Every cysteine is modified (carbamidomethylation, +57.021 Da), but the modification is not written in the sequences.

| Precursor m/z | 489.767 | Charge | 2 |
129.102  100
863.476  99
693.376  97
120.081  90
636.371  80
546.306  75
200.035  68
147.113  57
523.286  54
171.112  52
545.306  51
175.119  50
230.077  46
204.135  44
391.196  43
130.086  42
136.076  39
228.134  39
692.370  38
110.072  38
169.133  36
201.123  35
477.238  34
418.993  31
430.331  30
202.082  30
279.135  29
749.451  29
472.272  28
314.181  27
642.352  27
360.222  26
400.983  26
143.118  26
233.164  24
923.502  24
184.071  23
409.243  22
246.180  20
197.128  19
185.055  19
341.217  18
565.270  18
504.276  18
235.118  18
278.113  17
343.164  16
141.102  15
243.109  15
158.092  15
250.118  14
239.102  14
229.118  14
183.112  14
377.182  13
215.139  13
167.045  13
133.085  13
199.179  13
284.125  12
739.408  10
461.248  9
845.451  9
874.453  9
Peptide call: NDLLNYVK 0.99
Mods: none; Molecular formula: C44H71N11O14; Calculated monoisotopic mass: 977.5182 Da; Backbone bonds with an ion: 6 of 7; Protein: Mitochondrial-processing peptidase subunit beta (LOC410022, A0A7M7R5Y6); Protein's organism: Apis mellifera; Precursor neutral mass: 977.519 Da; Residues whose order the peaks leave open: N1-D2
Annotated peaks:
147.113,y1 +K
246.180,y2 +V
409.243,y3 +Y
523.286,y4 +N
636.371,y5 +L
749.451,y6 +L
230.077,b2 +ND
343.164,b3 +L
129.102,y1-H2O
130.086,y1-NH3
202.082,a2
341.217,int LLN
377.182,int NYV
391.196,int LNY
136.076,immonium Y

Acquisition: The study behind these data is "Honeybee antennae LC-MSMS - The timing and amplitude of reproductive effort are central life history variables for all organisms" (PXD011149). Sample organism: Apis mellifera. The proteins were cleaved with trypsin. MS/MS acquired on Q Exactive.